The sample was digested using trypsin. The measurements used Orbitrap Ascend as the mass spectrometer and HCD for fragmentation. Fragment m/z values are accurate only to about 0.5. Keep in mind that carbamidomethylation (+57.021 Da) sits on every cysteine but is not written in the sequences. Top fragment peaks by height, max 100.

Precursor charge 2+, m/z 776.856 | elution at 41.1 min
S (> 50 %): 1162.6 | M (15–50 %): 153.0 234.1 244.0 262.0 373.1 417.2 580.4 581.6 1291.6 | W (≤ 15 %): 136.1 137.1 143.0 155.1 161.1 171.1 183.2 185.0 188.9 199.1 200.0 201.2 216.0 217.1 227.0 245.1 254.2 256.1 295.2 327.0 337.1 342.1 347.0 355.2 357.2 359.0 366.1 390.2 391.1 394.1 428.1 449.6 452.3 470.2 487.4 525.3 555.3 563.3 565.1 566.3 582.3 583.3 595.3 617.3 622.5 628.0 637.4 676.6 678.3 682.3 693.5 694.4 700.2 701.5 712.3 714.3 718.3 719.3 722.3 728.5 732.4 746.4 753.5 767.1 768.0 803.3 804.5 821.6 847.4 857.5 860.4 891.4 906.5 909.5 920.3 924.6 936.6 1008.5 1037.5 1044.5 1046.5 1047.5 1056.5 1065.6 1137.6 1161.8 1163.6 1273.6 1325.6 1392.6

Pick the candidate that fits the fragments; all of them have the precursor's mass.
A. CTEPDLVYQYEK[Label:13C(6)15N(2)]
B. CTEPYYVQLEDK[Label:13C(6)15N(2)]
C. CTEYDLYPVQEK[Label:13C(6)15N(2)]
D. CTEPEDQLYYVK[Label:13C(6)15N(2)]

D: CTEPEDQLYYVK[Label:13C(6)15N(2)]. Matched fragment ions of the b and y series: 8 for A, 8 for B, 7 for C and 17 for D.

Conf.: very high, 99%
Peak assignments:
| m/z | ion |
|---|---|
| 136.1 | immonium Y |
| 155.1 | y1 |
| 234.1 | a2 |
| 244.0 | b2-H2O |
| 254.2 | y2 |
| 262.0 | b2 |
| 373.1 | b3-H2O |
| 391.1 | b3 |
| 417.2 | y3 |
| 470.2 | b4-H2O |
| 563.3 | y4-NH3 |
| 580.4 | y4 |
| 617.3 | b5 |
| 693.5 | y5 |
| 714.3 | b6-H2O |
| 804.5 | y6-NH3 |
| 821.6 | y6 |
| 860.4 | b7 |
| 936.6 | y7 |
| 1065.6 | y8 |
| 1162.6 | y9 |
| 1163.6 | y9 M+1 |
| 1273.6 | y10-H2O |
| 1291.6 | y10 |
| 1392.6 | y11 |